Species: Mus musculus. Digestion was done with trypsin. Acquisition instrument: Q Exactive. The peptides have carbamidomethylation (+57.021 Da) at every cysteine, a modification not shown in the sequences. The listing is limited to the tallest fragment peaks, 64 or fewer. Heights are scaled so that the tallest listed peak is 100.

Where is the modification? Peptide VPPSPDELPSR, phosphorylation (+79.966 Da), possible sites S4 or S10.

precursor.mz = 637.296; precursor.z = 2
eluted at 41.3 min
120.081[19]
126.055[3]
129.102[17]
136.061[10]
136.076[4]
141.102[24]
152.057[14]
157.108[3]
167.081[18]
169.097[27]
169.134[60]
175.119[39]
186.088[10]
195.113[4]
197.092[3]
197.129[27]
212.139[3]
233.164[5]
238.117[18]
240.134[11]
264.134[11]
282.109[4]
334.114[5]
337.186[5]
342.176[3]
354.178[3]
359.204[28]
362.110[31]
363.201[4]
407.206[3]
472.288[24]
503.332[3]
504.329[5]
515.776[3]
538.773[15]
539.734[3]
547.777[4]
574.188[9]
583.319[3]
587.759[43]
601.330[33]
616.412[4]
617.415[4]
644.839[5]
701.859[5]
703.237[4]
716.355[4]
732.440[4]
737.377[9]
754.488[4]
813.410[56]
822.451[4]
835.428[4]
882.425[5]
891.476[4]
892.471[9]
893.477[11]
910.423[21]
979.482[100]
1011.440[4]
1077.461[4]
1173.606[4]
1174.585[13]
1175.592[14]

It sits on S4: VPPS[Phospho]PDELPSR. When tested against y3 at 359.204, y5 at 601.330 and y7 at 813.410, the placement at S4 holds and the placement at S10 does not.

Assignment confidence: confident
Matched peaks: 979.482 (y9-98), 169.134 (a2), 813.410 (y7), 587.759 (y10(2+)), 175.119 (y1), 601.330 (y5), 362.110 (int PPS[Phospho]), 359.204 (y3), 197.129 (b2), 472.288 (y4), 538.773 (y10-98(2+)), 574.188 (int PPS[Phospho]PD), 882.425 (y8-98), 703.237 (int PPS[Phospho]PDE), 195.113 (int PP), 363.201 (b4-98), 1077.461 (y9), 716.355 (y6), 157.108 (y1-18), 583.319 (y5-18), 342.176 (y3-17), 407.206 (y7(2+))